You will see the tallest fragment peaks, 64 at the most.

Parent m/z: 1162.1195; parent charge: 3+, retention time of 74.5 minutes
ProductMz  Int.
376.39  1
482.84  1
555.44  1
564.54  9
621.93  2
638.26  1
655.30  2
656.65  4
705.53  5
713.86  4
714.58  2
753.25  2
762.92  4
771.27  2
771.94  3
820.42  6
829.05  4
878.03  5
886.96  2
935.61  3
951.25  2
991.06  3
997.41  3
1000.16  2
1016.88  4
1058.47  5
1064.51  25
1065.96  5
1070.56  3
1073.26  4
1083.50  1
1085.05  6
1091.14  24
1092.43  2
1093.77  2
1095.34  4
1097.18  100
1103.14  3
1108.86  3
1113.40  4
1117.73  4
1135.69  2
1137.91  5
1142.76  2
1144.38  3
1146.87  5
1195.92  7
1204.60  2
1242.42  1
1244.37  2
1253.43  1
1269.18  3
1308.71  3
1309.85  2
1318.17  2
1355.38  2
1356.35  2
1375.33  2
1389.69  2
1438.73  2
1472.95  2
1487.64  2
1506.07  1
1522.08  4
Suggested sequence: (tmt)-DS(ph)GS(ph)DEDFLMEDDDDS(ph)DYGSSK(tmt)K(tmt)
Conf.: 60%
Other contenders: (tmt)-DS(ph)GS(ph)DEDFLMEDDDDSDYGSS(ph)K(tmt)K(tmt) (prob. 25%); (tmt)-DS(ph)GS(ph)DEDFLMEDDDDSDYGS(ph)SK(tmt)K(tmt) (prob. 15%)
Protein match: Nuclear ubiquitous casein and cyclin-dependent kinase substrate 1 (NUCKS1, Q9H1E3)
Position in protein: 129-151
Protein's organism: Homo sapiens
Precursor neutral mass: 3483.337 Da
Ion assignments (first sequence):
ion	m/z
y6^2	564.54
b4-98	638.26
y8-98^2	656.65
y8^2	705.53
y9-98^2	713.86
b5-98	753.25
y9^2	762.92
y11-98^2	829.05
y11^2	878.03
y12^2	935.61
b7-98	997.41
y13^2	1000.16
b7	1095.34
b8-98	1144.38
b9	1355.38
b9 13C	1356.35
y19^2	1375.33

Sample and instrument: The sample originates from Homo sapiens. Sample conditions: strain: HEK293T; material: cells; extract: phosphopeptide enrichment (Fe-NTA); fraction: 3. Enzymatic digestion was performed using trypsin. Setup: Orbitrap Fusion Lumos, CID. MS2 resolution: low (0.5 m/z tolerance).